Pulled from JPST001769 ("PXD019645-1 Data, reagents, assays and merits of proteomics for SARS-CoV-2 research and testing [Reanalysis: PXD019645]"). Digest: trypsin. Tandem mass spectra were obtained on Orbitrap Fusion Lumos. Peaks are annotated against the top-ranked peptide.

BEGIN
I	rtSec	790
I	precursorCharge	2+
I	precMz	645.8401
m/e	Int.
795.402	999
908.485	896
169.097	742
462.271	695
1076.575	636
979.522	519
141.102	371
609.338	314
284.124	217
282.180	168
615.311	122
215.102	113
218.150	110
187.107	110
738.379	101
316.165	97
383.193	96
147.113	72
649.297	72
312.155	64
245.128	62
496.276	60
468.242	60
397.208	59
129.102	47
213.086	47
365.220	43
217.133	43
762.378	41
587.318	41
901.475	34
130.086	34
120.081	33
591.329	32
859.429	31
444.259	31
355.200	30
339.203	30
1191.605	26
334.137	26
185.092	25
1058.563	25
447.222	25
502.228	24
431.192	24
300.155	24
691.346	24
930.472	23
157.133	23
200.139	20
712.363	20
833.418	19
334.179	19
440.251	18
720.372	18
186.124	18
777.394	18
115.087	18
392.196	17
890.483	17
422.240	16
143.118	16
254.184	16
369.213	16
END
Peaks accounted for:
* 147.113 = y1
* 218.150 = y2
* 365.220 = y3
* 462.271 = y4
* 609.338 = y5
* 738.379 = y6
* 795.402 = y7
* 908.485 = y8
* 979.522 = y9
* 1076.575 = y10
* 1191.605 = y11
* 215.102 = b2
* 312.155 = b3
* 383.193 = b4
* 496.276 = b5
* 129.102 = y1-H2O
* 130.086 = y1-NH3
* 200.139 = y2-H2O
* 444.259 = y4-H2O
* 720.372 = y6-H2O
* 777.394 = y7-H2O
* 890.483 = y8-H2O
* 1058.563 = y10-H2O
* 187.107 = a2
* 355.200 = a4
* 141.102 = int PA-CO
* 169.097 = int PA
* 185.092 = int DP-CO
* 213.086 = int DP
* 217.133 = int FP-CO
* 245.128 = int FP
* 282.180 = int PAL
* 284.124 = int DPA
* 300.155 = int LGE
* 316.165 = int PFA
* 334.137 = int GEF
* 339.203 = int PALG
* 392.196 = int FPF
* 397.208 = int DPAL
* 431.192 = int GEFP
* 447.222 = int LGEF
* 468.242 = int PALGE
* 615.311 = int PALGEF
* 120.081 = immonium F
Candidate peptides:
- VDPALGEFPFAK (confident, 99%)
Modified residues: none
Theoretical neutral mass: 1289.6656 Da
Error: +0.0 ppm
Explained intensity: 93%
Bond coverage: 11 of 11
Measured neutral mass: 1289.666 Da
Residues the ladder does not order: none